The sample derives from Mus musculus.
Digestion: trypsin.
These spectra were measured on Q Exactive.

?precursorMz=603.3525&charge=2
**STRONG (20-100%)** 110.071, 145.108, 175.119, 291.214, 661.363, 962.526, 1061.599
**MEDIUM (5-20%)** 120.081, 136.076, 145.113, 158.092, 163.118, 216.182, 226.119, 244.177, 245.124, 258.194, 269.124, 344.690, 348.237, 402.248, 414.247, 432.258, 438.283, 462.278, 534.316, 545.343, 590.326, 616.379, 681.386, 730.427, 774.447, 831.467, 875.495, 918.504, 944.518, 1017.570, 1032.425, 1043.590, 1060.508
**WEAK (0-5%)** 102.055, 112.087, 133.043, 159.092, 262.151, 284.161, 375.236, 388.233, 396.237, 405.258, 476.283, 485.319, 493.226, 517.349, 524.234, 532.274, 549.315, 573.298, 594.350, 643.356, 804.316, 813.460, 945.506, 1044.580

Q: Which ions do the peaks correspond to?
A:
* 962.53 = y9
* 175.12 = y1
* 145.11 = tag ion
* 661.36 = y6
* 774.45 = y7
* 875.50 = y8
* 414.25 = b3-H2O
* 158.09 = y1-NH3
* 244.18 = b1
* 616.38 = b5
* 432.26 = b3
* 216.18 = a1
* 590.33 = y5
* 944.52 = y9-H2O
* 545.34 = b4
* 245.12 = y2-NH3
* 730.43 = b6
* 831.47 = b7
* 643.36 = y6-H2O
* 945.51 = y9-NH3
* 573.30 = y5-NH3
* 476.28 = y4
* 813.46 = b7-H2O
* 262.15 = y2
* 112.09 = imm. R-NH3
* 517.35 = a4
* 594.35 = parent-H2O^2
* 375.24 = y3

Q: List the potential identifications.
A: (itraq4)-VSTLANTLSR
Est. probability: 99%

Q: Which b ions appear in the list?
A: b1, b3, b4, b5, b6 and b7.

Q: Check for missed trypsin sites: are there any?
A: Missed cleavages: none.

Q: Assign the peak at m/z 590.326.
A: Identity of m/z 590.326: y5 - the last 5 residues (NTLSR), charge 1+.